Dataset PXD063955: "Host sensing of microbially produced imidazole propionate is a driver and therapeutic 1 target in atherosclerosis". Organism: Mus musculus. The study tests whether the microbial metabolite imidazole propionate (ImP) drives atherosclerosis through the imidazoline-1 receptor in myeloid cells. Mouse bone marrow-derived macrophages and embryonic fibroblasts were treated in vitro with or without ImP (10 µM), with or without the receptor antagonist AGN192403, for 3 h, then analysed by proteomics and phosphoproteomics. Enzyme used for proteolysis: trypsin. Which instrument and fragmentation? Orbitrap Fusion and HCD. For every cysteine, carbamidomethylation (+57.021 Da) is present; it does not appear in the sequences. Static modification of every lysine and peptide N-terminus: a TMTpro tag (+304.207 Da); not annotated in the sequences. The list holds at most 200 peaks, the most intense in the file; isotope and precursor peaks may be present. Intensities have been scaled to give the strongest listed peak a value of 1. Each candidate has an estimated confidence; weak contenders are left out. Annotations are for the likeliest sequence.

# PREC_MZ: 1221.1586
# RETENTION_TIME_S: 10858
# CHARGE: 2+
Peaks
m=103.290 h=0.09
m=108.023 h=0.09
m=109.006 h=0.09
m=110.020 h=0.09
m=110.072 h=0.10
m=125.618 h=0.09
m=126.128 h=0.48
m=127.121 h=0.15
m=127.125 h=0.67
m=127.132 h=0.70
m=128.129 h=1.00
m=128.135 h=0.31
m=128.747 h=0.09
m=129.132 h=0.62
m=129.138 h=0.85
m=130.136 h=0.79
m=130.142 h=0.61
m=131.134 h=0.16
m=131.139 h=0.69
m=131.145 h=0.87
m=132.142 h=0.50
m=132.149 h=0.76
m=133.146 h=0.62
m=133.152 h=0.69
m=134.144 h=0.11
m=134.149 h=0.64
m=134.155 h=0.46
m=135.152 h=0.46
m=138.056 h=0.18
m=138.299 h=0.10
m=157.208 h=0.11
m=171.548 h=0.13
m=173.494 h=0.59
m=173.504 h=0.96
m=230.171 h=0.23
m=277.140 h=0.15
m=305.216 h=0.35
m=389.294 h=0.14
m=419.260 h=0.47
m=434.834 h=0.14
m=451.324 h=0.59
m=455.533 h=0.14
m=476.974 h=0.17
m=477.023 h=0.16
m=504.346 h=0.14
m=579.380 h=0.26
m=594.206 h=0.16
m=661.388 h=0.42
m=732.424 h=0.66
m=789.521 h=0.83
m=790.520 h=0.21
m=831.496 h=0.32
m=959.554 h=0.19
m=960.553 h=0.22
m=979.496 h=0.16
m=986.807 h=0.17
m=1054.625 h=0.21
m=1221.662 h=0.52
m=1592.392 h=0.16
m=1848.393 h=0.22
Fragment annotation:
451.324 → y1
579.380 → y2
789.521 → y4
419.260 → b1
661.388 → b3
732.424 → b4
831.496 → b5
959.554 → b6
504.346 → a2
305.216 → whole tag
126.128 → reporter ion
127.121 → reporter ion
127.125 → reporter ion
127.132 → reporter ion
128.129 → reporter ion
128.135 → reporter ion
129.132 → reporter ion
129.138 → reporter ion
130.136 → reporter ion
130.142 → reporter ion
131.134 → reporter ion
131.139 → reporter ion
131.145 → reporter ion
132.142 → reporter ion
132.149 → reporter ion
133.146 → reporter ion
133.152 → reporter ion
134.144 → reporter ion
134.149 → reporter ion
134.155 → reporter ion
135.152 → reporter ion
790.520 → y4 13C
960.553 → b6 13C
Top candidate: NLEAVQTDFSNEPLQK, 99%
Modified residues: only the fixed ones
Elemental formula: C95[13C]14H175N23[15N]4O35
Cleavages seen: 8 of 15
Source protein: Guanine nucleotide-exchange factor SEC12 (Preb, Q9WUQ2)
Position in protein: 143-158
Protein's organism: Mus musculus
Observed mass: 2440.303 Da